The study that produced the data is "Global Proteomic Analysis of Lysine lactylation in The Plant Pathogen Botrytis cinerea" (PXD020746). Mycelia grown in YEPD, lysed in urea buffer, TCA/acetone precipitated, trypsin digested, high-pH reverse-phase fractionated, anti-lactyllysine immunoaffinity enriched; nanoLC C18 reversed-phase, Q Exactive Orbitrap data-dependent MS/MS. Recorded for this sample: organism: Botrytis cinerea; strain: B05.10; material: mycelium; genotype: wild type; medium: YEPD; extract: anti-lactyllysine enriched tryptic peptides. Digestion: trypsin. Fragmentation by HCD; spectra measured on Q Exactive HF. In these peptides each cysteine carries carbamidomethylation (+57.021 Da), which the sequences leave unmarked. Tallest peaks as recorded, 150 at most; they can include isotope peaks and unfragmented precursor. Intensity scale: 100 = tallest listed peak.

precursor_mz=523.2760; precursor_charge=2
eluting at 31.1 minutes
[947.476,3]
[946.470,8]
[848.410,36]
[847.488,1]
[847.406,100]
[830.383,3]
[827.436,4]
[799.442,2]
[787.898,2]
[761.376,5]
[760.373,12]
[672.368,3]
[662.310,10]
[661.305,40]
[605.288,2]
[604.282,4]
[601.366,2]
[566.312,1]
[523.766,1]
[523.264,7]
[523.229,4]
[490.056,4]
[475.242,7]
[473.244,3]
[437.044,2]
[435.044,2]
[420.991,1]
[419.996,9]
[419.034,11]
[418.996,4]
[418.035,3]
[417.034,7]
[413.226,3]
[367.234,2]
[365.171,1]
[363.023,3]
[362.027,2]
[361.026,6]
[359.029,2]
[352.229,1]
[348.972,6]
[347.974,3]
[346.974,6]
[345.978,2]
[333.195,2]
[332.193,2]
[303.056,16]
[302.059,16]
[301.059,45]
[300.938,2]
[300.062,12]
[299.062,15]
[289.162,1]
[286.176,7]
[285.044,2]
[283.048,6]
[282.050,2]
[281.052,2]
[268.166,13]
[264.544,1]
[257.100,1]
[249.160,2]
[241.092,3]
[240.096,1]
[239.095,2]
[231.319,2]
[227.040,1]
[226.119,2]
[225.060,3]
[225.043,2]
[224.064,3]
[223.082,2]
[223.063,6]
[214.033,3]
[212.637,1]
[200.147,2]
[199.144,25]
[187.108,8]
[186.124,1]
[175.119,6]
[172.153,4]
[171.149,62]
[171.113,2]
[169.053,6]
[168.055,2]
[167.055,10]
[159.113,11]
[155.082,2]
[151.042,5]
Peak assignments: 159.11 internal VS-CO, 171.15 a2, 172.15 a2 isotope, 175.12 y1, 187.11 internal VS, 199.14 b2, 200.15 b2 isotope, 268.17 b3-H2O, 286.18 b3, 289.16 y2, 367.23 b4-H2O, 475.24 y3, 604.28 y4, 605.29 y4 isotope, 661.31 y5, 662.31 y5 isotope, 760.37 y6, 761.38 y6 isotope, 830.38 y7-NH3, 847.41 y7, 848.41 y7 isotope, 946.47 y8, 947.48 y8 isotope
ID: VVSVGEWNR (prob. 0.99)
Modified residues: none
Monoisotopic mass: 1044.5352 Da
Share of listed intensity explained: 56%
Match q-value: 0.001
Observed mass: 1044.537 Da
Order not fixed by the main ion series: none